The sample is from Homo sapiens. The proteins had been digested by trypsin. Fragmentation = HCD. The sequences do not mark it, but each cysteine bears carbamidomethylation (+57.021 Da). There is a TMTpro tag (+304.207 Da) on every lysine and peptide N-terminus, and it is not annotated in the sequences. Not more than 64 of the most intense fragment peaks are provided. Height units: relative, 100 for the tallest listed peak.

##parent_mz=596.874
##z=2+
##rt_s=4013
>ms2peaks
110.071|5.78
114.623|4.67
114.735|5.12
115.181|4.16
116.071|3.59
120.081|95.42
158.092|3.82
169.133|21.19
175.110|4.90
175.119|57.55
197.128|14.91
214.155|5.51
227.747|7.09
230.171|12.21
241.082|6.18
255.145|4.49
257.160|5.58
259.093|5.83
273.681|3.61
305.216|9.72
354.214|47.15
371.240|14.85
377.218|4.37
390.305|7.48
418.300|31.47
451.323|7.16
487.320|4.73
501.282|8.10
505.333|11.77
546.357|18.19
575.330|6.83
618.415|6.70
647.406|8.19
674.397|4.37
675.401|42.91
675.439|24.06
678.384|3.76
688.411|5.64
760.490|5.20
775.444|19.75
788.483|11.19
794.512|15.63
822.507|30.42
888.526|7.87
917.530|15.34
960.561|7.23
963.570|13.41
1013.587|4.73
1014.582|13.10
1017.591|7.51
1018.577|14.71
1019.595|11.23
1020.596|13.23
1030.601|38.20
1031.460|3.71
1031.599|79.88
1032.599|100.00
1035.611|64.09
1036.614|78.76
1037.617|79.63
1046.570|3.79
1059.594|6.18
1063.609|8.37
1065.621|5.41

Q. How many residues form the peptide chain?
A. Number of residues: 8.

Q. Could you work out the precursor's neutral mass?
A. By the relation M = (m/z − 1.00728) × 2, M is 1191.733 Da.

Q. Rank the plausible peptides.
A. LSLGFPVR
How sure: high, 99%
Not ruled out: none in contention

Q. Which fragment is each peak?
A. 120.081 is Imm-F, 158.092 is y1-NH3, 175.119 is y1, 257.160 is y2-NH3, 305.216 is cleaved tag, 354.214 is y3-NH3, 371.240 is y3, 390.305 is a1, 418.300 is b1, 487.320 is b2-H2O, 501.282 is y4-NH3, 505.333 is b2, 575.330 is y5, 618.415 is b3, 675.439 is b4, 688.411 is y6, 775.444 is y7, 794.512 is a5, 822.507 is b5